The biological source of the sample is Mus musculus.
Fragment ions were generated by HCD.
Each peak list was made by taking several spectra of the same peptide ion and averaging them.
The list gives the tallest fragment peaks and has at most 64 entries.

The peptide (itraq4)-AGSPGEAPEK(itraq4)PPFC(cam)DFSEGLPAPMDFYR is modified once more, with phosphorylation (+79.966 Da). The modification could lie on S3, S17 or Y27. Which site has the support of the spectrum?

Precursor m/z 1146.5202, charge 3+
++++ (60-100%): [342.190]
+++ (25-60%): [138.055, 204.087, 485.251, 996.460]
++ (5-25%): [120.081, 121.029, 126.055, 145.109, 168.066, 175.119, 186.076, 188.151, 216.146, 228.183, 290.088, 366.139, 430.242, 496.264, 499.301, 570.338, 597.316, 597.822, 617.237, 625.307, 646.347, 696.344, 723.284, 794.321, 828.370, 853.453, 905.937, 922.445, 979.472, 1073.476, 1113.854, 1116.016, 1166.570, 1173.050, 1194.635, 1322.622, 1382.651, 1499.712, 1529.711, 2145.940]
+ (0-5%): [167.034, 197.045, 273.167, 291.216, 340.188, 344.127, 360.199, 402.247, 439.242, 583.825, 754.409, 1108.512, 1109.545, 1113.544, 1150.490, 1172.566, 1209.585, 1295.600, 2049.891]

Compatible with y18 2+ at 1073.476, y13 at 1529.711 and y18 at 2145.940: S3. Not compatible: S17. Take y3 at 485.251, y8 at 996.460 and y18 2+ at 1073.476: this evidence fits S3 and not Y27. Assigned site S3: (itraq4)-AGS(ph)PGEAPEK(itraq4)PPFC(cam)DFSEGLPAPMDFYR.

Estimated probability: 99%
Assignments: [(120.08, "immonium F"), (145.11, "whole tag"), (175.12, "y1"), (188.15, "a1"), (216.15, "b1"), (273.17, "b2"), (342.19, "b3-H3PO4"), (344.13, "internal PMD"), (402.25, "internal EK(itraq4)"), (439.24, "b4-H3PO4"), (485.25, "y3"), (496.26, "b5-H3PO4"), (499.30, "internal PEK(itraq4)"), (570.34, "internal APEK(itraq4)"), (597.82, "b10-H3PO4 2+"), (617.24, "internal PPFC(cam)D"), (625.31, "b6-H3PO4"), (646.35, "b11-H3PO4 2+"), (696.34, "b7-H3PO4"), (723.28, "b6"), (794.32, "b7"), (828.37, "y6"), (905.94, "b15-H3PO4 2+"), (922.45, "b9-H3PO4"), (996.46, "y8"), (1073.48, "y18 2+"), (1109.55, "y9"), (1113.85, "p-H3PO4 3+"), (1116.02, "b19-H3PO4 2+"), (1166.57, "y10"), (1172.57, "b20-H3PO4 2+"), (1173.05, "b20-H3PO4 2+ isotope"), (1194.64, "b10-H3PO4"), (1295.60, "y11"), (1322.62, "y21 2+"), (1382.65, "y12"), (1529.71, "y13"), (2145.94, "y18")]